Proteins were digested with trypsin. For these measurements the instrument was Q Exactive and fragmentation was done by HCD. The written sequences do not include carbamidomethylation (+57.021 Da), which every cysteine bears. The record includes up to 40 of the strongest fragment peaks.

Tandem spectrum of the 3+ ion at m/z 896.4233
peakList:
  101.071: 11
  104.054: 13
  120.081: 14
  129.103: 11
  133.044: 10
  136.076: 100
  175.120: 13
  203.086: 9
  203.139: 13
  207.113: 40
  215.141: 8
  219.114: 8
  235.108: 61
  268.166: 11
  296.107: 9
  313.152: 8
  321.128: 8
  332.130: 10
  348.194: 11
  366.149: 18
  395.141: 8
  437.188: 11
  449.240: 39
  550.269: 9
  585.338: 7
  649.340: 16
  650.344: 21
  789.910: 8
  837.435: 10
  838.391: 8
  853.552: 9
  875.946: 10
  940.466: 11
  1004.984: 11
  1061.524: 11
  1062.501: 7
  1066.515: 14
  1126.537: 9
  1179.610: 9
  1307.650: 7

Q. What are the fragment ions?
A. y1 (175.12), y6 (837.44), y8 (1066.52), y9 (1179.61), y10 (1307.65), y13^2+ (789.91), y15^2+ (875.95), y16^2+ (940.47), y17^2+ (1004.98), y18^2+ (1061.52), b2 (235.11), b3 (366.15), b4 (437.19), a2 (207.11), int(AM) (203.09), int(MAE) (332.13), imm Q (101.07), imm M (104.05), imm Y (136.08)

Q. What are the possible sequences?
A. YAMAELEEGDISAQLNDYEELKR
Posterior probability: 0.99
Next best: -

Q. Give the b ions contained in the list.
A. b2, b3 and b4.

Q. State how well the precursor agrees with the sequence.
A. The mass error is +1.8 ppm, as the calculated m/z is 896.4217.

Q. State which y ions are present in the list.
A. y1, y6, y8, y9, y10, y13, y15, y16, y17 and y18.

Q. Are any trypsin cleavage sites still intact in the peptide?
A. Count: 1. Location: after K22.